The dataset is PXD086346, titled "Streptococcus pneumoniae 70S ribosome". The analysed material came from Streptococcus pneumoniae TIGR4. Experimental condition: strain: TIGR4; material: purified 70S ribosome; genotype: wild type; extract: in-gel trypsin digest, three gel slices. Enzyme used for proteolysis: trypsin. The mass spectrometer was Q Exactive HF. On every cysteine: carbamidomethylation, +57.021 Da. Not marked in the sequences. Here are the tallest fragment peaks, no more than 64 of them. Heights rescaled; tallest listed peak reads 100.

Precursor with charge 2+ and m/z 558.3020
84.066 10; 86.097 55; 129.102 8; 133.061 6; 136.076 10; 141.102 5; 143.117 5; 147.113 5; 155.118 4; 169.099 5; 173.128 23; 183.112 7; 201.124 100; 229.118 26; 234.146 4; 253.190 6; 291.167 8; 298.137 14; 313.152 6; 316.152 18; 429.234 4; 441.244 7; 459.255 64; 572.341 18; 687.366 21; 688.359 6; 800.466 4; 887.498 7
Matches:
  DLSIDIPAGSK (confident)
Theoretical neutral mass: 1114.5870 Da; Error: +2.2 ppm; Bonds covered: 8 of 10; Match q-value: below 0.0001; Species: Streptococcus pneumoniae; Residues whose order the peaks leave open: D1-L2, P7-A8
Marked peaks:
84.066 10 (?); 86.097 55 (imm L/I); 129.102 8 (y1-H2O); 133.061 6 (?); 136.076 10 (?); 141.102 5 (int(PA-CO)); 143.117 5 (?); 147.113 5 (y1); 155.118 4 (?); 169.099 5 (int(PA)); 173.128 23 (?); 183.112 7 (?); 201.124 100 (a2); 229.118 26 (b2); 234.146 4 (y2); 253.190 6 (?); 291.167 8 (y3); 298.137 14 (b3-H2O); 313.152 6 (int(PAGS)); 316.152 18 (b3); 429.234 4 (b4); 441.244 7 (y5-H2O); 459.255 64 (y5); 572.341 18 (y6); 687.366 21 (y7); 688.359 6 (?); 800.466 4 (y8); 887.498 7 (y9)